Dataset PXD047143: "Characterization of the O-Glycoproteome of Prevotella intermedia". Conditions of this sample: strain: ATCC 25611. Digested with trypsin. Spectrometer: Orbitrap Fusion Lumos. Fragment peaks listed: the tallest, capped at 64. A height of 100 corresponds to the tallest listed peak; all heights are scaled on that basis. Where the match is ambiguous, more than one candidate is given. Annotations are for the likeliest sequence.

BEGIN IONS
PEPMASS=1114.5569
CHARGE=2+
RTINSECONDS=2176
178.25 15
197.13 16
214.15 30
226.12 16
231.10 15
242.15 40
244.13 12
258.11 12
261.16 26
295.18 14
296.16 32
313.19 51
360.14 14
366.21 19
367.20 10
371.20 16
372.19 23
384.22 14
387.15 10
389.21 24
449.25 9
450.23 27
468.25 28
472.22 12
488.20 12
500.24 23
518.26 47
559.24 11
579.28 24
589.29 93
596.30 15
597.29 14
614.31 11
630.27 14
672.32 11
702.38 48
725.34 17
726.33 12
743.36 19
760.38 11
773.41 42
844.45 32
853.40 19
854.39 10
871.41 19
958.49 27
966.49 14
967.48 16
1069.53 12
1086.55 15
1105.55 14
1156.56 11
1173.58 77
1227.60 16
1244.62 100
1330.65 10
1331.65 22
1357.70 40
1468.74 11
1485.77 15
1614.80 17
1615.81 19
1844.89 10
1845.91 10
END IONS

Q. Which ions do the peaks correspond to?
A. 261.16 -> y2 | 389.21 -> y3 | 518.26 -> y4 | 589.29 -> y5 | 702.38 -> y6 | 773.41 -> y7 | 844.45 -> y8 | 958.49 -> y9 | 1086.55 -> y10 | 1173.58 -> y11 | 1244.62 -> y12 | 1357.70 -> y13 | 1485.77 -> y14 | 1614.80 -> y15 | 1844.89 -> y17 | 242.15 -> b2 | 313.19 -> b3 | 384.22 -> b4 | 614.31 -> b6 | 743.36 -> b7 | 871.41 -> b8 | 244.13 -> y2-NH3 | 371.20 -> y3-H2O | 372.19 -> y3-NH3 | 500.24 -> y4-H2O | 1069.53 -> y10-NH3 | 1156.56 -> y11-NH3 | 1227.60 -> y12-NH3 | 1468.74 -> y14-NH3 | 295.18 -> b3-H2O | 296.16 -> b3-NH3 | 366.21 -> b4-H2O | 367.20 -> b4-NH3 | 468.25 -> b5-NH3 | 596.30 -> b6-H2O | 597.29 -> b6-NH3 | 725.34 -> b7-H2O | 726.33 -> b7-NH3 | 853.40 -> b8-H2O | 854.39 -> b8-NH3 | 966.49 -> b9-H2O | 967.48 -> b9-NH3 | 214.15 -> a2 | 1105.55 -> prec-H2O(2+) | 231.10 -> int(TE) | 258.11 -> int(EQ) | 360.14 -> int(TEE) | 387.15 -> int(EEQ) | 488.20 -> int(TEEQ) | 1615.81 -> y15 M+1

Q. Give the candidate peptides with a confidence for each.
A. QLAATEEQIASQNAALAEQNK
P(correct): 0.99
Competing matches: none

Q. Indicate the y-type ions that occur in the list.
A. y2, y3, y4, y5, y6, y7, y8, y9, y10, y11, y12, y13, y14, y15 and y17.

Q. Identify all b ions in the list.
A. b2, b3, b4, b6, b7 and b8.

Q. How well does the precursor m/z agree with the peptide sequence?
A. The calculated m/z comes out at 1114.5613, for an error of -4.0 ppm.